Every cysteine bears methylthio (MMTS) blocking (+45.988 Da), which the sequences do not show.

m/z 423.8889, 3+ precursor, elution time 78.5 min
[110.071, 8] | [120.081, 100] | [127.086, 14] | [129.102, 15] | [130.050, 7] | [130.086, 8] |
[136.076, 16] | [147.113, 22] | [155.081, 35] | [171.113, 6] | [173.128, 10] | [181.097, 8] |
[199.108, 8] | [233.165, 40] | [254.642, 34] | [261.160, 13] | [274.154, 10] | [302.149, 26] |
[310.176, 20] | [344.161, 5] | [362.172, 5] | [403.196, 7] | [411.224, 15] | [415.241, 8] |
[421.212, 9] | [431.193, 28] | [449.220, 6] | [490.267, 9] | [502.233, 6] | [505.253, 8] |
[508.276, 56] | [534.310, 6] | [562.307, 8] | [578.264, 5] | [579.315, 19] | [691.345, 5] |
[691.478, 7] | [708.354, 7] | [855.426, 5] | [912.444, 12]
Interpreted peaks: 120.08: imm(F), 127.09: internal-PG-CO, 129.10: y1-H2O, 130.09: y1-NH3, 136.08: imm(Y), 147.11: y1, 155.08: internal-PG, 171.11: internal-PT-CO, 181.10: internal-PT-H2O, 199.11: internal-PT, 233.17: a2, 254.64: y4++, 261.16: b2, 302.15: internal-PGF, 310.18: y2, 344.16: internal-PTY-H2O, 362.17: internal-PTY, 411.22: y3, 431.19: internal-PGFE, 490.27: y4-H2O, 502.23: internal-PGFEA, 505.25: y9++, 508.28: y4, 534.31: a5, 562.31: b5, 579.32: y5, 691.35: b6, 708.35: y6, 855.43: y7, 912.44: y8
Matches:
1) FLPGFEAPTYK (0.99)
Modifications: none
Elemental formula: C63H88N12O16
Error: +0.6 ppm
Share of listed intensity explained: 88%
Cleavages seen: 9 of 10
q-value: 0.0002
Protein match: 4-hydroxyphenylpyruvate dioxygenase (Hpd, P32755)
Organism: Rattus norvegicus
Residues whose order the peaks leave open: F1-L2

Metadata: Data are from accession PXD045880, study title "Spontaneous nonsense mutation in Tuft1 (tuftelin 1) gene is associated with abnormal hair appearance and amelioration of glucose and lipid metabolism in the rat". This sample is of Rattus norvegicus origin. Sample conditions: strain: BXH6 recombinant inbred; material: liver; genotype: Tuft1 nonsense mutant. Proteolysis was carried out with trypsin. Acquisition details: instrument Orbitrap Exploris 480, fragmentation HCD.